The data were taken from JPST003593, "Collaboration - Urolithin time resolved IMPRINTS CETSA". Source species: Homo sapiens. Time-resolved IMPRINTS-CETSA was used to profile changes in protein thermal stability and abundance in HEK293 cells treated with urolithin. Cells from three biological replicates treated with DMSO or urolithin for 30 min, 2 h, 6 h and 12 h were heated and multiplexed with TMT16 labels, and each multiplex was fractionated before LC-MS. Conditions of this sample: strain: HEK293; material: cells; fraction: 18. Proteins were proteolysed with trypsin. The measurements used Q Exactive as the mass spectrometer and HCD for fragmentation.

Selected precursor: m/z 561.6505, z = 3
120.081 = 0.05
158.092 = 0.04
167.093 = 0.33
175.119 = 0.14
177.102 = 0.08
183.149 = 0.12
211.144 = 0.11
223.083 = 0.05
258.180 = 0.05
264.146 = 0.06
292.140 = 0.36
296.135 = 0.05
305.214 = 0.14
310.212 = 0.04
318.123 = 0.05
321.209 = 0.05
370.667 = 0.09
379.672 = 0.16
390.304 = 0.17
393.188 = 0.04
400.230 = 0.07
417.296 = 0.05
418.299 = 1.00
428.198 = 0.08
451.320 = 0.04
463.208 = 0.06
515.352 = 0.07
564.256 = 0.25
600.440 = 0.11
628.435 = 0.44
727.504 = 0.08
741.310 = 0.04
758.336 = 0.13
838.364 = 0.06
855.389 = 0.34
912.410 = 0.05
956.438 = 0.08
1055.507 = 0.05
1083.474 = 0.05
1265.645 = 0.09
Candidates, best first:
- [TMTpro]-LPLVTPH[Carbamidomethyl]TQC[Carbamidomethyl]R 90%
Modifications: a TMTpro tag on the N-terminus, carbamidomethylation on H7 and carbamidomethylation on C10
Calculated mass: 1681.9259 Da
Backbone bonds with an ion: 9 of 10
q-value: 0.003
Source protein: 26S proteasome regulatory subunit 4 (PSMC1, P62191)
Neutral mass: 1681.930 Da
Order not fixed by the main ion series: Q9-C10
Fragment annotation:
120.081 = 0.05 = unassigned
158.092 = 0.04 = y1-NH3
167.093 = 0.33 = unassigned
175.119 = 0.14 = y1
177.102 = 0.08 = unassigned
183.149 = 0.12 = PL-CO internal
211.144 = 0.11 = PL internal
223.083 = 0.05 = unassigned
258.180 = 0.05 = unassigned
264.146 = 0.06 = PH[Carbamidomethyl]-CO internal
292.140 = 0.36 = PH[Carbamidomethyl] internal
296.135 = 0.05 = H[Carbamidomethyl]T internal
305.214 = 0.14 = intact tag
310.212 = 0.04 = PLV internal
318.123 = 0.05 = y2-NH3
321.209 = 0.05 = unassigned
370.667 = 0.09 = y5-H2O++
379.672 = 0.16 = y5++
390.304 = 0.17 = a1
393.188 = 0.04 = TPH[Carbamidomethyl] internal
400.230 = 0.07 = unassigned
417.296 = 0.05 = unassigned
418.299 = 1.00 = b1
428.198 = 0.08 = y6++
451.320 = 0.04 = unassigned
463.208 = 0.06 = y3
515.352 = 0.07 = b2
564.256 = 0.25 = y4
600.440 = 0.11 = a3
628.435 = 0.44 = b3
727.504 = 0.08 = b4
741.310 = 0.04 = y5-NH3
758.336 = 0.13 = y5
838.364 = 0.06 = y6-NH3
855.389 = 0.34 = y6
912.410 = 0.05 = unassigned
956.438 = 0.08 = y7
1055.507 = 0.05 = y8
1083.474 = 0.05 = unassigned
1265.645 = 0.09 = y10